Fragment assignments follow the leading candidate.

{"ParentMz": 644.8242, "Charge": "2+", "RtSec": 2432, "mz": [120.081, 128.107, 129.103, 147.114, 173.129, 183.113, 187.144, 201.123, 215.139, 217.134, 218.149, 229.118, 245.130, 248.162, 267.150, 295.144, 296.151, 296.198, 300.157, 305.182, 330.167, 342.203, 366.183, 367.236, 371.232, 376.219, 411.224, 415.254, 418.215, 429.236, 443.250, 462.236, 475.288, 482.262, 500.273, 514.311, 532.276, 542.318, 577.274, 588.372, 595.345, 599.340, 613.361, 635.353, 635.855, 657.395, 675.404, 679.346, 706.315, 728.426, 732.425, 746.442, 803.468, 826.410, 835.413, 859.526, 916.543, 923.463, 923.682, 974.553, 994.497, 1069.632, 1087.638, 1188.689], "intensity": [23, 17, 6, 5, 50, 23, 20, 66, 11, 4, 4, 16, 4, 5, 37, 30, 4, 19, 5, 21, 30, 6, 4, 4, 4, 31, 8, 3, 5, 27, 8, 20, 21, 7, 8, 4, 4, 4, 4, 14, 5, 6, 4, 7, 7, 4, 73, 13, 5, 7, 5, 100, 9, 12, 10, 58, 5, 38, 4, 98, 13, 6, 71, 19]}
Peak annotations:
- Imm-F, 120.081
- y(1)-H2O, 129.103
- y(1), 147.114
- y(2)-NH3, 201.123
- y(2), 218.149
- a(2), 267.150
- b(2), 295.144
- y(3)-NH3, 330.167
- b(3), 366.183
- y(8)++, 462.236
- y(5), 532.276
- int PFFNA, 577.274
- y(6), 679.346
- y(7), 826.410
- y(8), 923.463
- y(9), 994.497
Candidate sequences:
1. FFAPFFNAEAK (prob. 99%)
Modified residues: none; Chemical formula: C65H85N13O15; Monoisotopic mass: 1287.6288 Da; Precursor error: +3.9 ppm; Intensity explained: 27%; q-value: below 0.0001; Protein's organism: Cellulophaga lytica; Stretches of unproven order: N7-E9

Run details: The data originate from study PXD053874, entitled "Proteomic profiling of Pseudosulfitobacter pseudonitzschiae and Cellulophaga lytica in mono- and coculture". The study's record names Cellulophaga lytica and Pseudosulfitobacter pseudonitzschiae. Digestion enzyme: trypsin. Setup: Orbitrap Exploris 480, HCD.